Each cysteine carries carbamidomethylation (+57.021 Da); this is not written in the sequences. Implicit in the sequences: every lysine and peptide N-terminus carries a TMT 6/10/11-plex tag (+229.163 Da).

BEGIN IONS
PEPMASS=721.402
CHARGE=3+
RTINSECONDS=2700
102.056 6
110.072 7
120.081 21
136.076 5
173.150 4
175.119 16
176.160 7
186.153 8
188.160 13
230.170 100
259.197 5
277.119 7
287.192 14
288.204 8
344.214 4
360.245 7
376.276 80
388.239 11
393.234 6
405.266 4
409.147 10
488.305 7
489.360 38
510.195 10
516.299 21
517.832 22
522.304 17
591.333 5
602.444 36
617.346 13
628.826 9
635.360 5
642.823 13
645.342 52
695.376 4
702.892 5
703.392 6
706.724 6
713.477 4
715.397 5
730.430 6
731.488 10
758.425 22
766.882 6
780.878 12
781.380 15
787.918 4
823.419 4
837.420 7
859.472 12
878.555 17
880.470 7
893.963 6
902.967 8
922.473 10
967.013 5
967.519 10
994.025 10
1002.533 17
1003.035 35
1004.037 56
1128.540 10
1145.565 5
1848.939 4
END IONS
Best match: GTQEITGDD[-18.0106]RFELIK
How sure: 0.40
Alternatives: GTQEITGD[-18.0106]DRFELIK (confidence 0.40); something else (confidence 0.20)
Positional isomers that this scan does not fully resolve.
Protein match: Titin (Ttn, A2ASS6)
Residues: 13664-13678
Organism: Mus musculus
Fragment annotation (top candidate):
376.276  y1 +K
489.360  y2 +I
602.444  y3 +L
731.488  y4 +E
878.555  y5 +F
517.832  y6++ +R
702.892  y10++
287.192  b1 +G
388.239  b2 +T
516.299  b3 +Q
645.342  b4 +E
758.425  b5 +I
859.472  b6 +T
1128.540  b9 +GDD[-18.0106]
642.823  b10++ +R
780.878  b12++ +FE
837.420  b13++ +L
893.963  b14++ +I
713.477  y4-H2O
259.197  a1
360.245  a2
488.305  a3
617.346  a4
730.430  a5
715.397  precursor-H2O+++
277.119  internal-FE
102.056  immonium E
120.081  immonium F
230.170  cleaved tag
703.392  y10++ iso1
781.380  b12++ iso1

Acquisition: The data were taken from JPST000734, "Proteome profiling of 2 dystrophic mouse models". The sample was prepared from Mus musculus. Recorded for this sample: strain: C57BL/6 background; material: tibialis anterior muscle; health: mixed: healthy and Duchenne muscular dystrophy models; time: 16 weeks of age; multiplexed genotypes: wild type, mdx, mdx52 (3 mice each); fraction: IEF fraction 36. The protein sample was treated with trypsin for digestion. Recorded with HCD fragmentation (instrument: Q Exactive).